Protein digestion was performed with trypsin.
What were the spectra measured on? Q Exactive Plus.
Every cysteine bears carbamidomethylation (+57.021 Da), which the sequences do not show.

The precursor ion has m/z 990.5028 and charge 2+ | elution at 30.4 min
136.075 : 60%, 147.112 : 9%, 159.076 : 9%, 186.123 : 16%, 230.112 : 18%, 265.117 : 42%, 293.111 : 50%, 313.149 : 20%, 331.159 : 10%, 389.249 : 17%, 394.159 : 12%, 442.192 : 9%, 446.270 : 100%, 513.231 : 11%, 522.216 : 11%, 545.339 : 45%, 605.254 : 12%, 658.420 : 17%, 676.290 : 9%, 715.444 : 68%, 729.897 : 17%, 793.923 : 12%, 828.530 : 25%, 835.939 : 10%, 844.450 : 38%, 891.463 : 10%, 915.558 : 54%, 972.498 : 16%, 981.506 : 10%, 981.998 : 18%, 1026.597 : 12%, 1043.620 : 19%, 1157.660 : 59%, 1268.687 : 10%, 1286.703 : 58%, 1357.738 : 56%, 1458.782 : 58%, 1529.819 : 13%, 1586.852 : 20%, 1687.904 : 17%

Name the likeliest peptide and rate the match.
YETGATAENQSLGLVGGGKK
Confidence: 99%
Could also be: none in contention

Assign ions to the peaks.
Imm-Y 136.075 | y1+ 147.112 | internal TG 159.076 | internal GK 186.123 | internal TGA 230.112 | a2+ 265.117 | b2+ 293.111 | internal TGAT 331.159 | y4+ 389.249 | b3+ 394.159 | y5+ 446.270 | b5+ 522.216 | y6+ 545.339 | b6-H2O+ 605.254 | y7+ 658.420 | b7-H2O+ 676.290 | y8+ 715.444 | y15++ 729.897 | y17++ 793.923 | y9+ 828.530 | y18-NH3++ 835.939 | y18++ 844.450 | y10+ 915.558 | prec-H2O++ 981.506 | prec-NH3++ 981.998 | y11-NH3+ 1026.597 | y11+ 1043.620 | y12+ 1157.660 | y13-H2O+ 1268.687 | y13+ 1286.703 | y14+ 1357.738 | y15+ 1458.782 | y16+ 1529.819 | y17+ 1586.852 | y18+ 1687.904

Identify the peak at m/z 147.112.
Identity of m/z 147.112: y1+ - the last residue (K), charge 1+.

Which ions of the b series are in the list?
b2, b3 and b5.

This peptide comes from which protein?
Vacuolar ATP synthase subunit D (PHATRDRAFT_51058, B7G360), residues 107 to 126.

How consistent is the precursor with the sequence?
The deviation from the calculated m/z of 990.5053 is -2.5 ppm.